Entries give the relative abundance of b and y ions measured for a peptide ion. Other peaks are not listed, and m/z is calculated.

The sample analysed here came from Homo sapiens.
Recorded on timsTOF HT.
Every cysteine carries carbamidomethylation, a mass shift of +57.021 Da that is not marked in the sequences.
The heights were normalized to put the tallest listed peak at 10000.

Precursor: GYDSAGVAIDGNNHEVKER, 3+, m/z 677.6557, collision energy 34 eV
BEGIN PEAKS
221.092 : 8447 <b2>
599.284 : 6494 <y10 2+>
655.826 : 4827 <y11 2+>
740.879 : 1897 <y13 2+>
769.390 : 5171 <y14 2+>
797.426 : 4541 <y6>
804.908 : 3679 <y15 2+>
834.399 : 2815 <b9>
905.938 : 10000 <y17 2+>
END PEAKS

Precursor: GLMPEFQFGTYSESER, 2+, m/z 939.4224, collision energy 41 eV
BEGIN PEAKS
607.268 : 10000 <y5>
803.376 : 5703 <b7>
928.401 : 3408 <y8>
1075.469 : 6519 <y9>
1203.528 : 2888 <y10>
1271.577 : 2444 <b11>
1576.691 : 3110 <y13>
END PEAKS

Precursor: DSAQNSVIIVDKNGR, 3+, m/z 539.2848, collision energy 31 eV
BEGIN PEAKS
295.156 : 8877 <y5 2+>
346.183 : 1805 <y3>
401.233 : 9316 <y7 2+>
457.775 : 5366 <y8 2+>
474.278 : 3708 <y4>
507.309 : 10000 <y9 2+>
589.305 : 2927 <y5>
607.846 : 4487 <y11 2+>
671.875 : 3999 <y12 2+>
688.374 : 2488 <y6>
707.394 : 6978 <y13 2+>
801.458 : 5415 <y7>
914.542 : 3950 <y8>
1013.610 : 4927 <y9>
1214.685 : 2048 <y11>
END PEAKS

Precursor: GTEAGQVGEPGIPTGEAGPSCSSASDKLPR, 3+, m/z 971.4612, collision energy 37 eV
BEGIN PEAKS
288.119 : 7939 <b3>
416.178 : 4412 <b5>
544.236 : 5000 <b6>
643.305 : 10000 <b7>
652.817 : 7793 <y12 2+>
829.369 : 6030 <b9>
908.928 : 7280 <y18 2+>
1042.507 : 3677 <y21 2+>
1135.540 : 5811 <y23 2+>
1185.074 : 3530 <y24 2+>
END PEAKS

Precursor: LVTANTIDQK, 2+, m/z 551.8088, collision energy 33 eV
BEGIN PEAKS
213.160 : 4429 <b2>
390.198 : 3354 <y3>
503.282 : 4497 <y4>
600.335 : 4832 <b6>
604.330 : 3289 <y5>
718.373 : 1544 <y6>
789.410 : 7183 <y7>
890.458 : 10000 <y8>
956.505 : 6846 <b9>
END PEAKS